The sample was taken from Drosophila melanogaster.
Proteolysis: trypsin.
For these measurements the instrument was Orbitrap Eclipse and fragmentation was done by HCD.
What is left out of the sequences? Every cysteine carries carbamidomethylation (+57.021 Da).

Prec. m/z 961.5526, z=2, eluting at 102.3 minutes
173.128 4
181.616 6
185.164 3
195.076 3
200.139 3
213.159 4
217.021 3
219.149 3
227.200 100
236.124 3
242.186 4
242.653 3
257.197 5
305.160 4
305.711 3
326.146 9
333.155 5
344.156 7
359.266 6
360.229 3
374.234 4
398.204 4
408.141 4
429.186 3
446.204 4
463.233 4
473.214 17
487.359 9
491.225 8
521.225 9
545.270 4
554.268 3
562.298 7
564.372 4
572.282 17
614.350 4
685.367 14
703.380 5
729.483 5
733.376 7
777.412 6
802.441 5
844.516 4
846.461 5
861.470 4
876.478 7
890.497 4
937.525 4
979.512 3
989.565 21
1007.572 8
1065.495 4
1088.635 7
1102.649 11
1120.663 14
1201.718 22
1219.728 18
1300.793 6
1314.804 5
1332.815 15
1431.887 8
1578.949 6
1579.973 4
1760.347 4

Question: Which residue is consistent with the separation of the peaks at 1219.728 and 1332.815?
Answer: Gap of 113.087 observed, consistent with residue mass 113.084 for leucine or isoleucine (L/I).

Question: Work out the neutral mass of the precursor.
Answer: Take the m/z, subtract 1.00728, multiply what remains by 2, and you get 1921.091 Da.

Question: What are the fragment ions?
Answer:
1201.718: y10-H2O
989.565: y8-H2O
1219.728: y10
473.214: b6-H2O
572.282: b7-H2O
1332.815: y11
685.367: b8-H2O
1120.663: y9
1102.649: y9-H2O
521.225: internal-LYDE
487.359: y4
326.146: b5-H2O
1007.572: y8
1431.887: y12
491.225: b6
344.156: b5
359.266: y3
1578.949: y13
1314.804: y11-H2O
802.441: b9
846.461: b16²⁺
257.197: internal-KK
333.155: internal-GGAF
703.380: b8
729.483: y6
844.516: y7
213.159: y2-H2O
408.141: internal-YDE
242.186: internal-IK
360.229: internal-FVL

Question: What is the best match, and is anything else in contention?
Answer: GTGGAFVLVLYDEIKKVL, probability 99%